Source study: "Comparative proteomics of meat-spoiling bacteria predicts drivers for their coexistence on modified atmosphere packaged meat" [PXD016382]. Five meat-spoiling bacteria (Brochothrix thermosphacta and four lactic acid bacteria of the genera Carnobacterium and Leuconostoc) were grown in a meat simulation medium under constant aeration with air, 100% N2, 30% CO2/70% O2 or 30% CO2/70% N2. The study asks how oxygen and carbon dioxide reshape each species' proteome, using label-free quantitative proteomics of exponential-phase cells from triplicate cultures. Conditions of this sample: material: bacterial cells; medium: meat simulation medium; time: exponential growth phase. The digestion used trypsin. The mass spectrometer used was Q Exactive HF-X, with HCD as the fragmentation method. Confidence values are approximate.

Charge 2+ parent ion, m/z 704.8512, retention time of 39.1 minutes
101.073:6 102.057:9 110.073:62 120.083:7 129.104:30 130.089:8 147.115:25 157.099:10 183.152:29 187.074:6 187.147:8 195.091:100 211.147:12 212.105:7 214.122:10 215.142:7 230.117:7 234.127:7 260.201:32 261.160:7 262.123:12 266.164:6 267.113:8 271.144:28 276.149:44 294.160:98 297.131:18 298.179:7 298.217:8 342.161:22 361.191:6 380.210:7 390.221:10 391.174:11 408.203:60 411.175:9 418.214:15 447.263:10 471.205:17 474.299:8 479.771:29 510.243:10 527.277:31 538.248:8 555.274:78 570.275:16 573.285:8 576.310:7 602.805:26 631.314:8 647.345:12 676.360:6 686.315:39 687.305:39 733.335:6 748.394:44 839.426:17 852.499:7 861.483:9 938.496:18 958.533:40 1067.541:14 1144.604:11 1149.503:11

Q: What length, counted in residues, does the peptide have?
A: Residue count: 12.

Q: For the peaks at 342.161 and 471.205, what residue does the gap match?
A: Between the peaks lies a gap of 129.044, matching glutamate (E), for which the residue mass is 129.043.

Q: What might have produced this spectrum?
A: FGHEVYSDVDLK
Est. probability: 99%

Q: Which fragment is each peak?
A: 102.057 -> imm(E), 110.073 -> imm(H), 120.083 -> imm(F), 129.104 -> y1-H2O, 130.089 -> y1-NH3, 147.115 -> y1, 260.201 -> y2, 342.161 -> b3, 471.205 -> b4, 474.299 -> y4, 570.275 -> b5, 602.805 -> y10(2+), 631.314 -> y11(2+), 676.360 -> y6, 733.335 -> b6, 839.426 -> y7, 938.496 -> y8, 1067.541 -> y9, 1149.503 -> b10
Probable second peptide in the scan: QTITKPTVVGEPITAETAQK, 3+, precursor 704.73. Ions: 230.117 -> b2, 447.263 -> y4, 576.310 -> y5, 647.345 -> y6, 748.394 -> y7, 861.483 -> y8, 958.533 -> y9, 1144.604 -> y11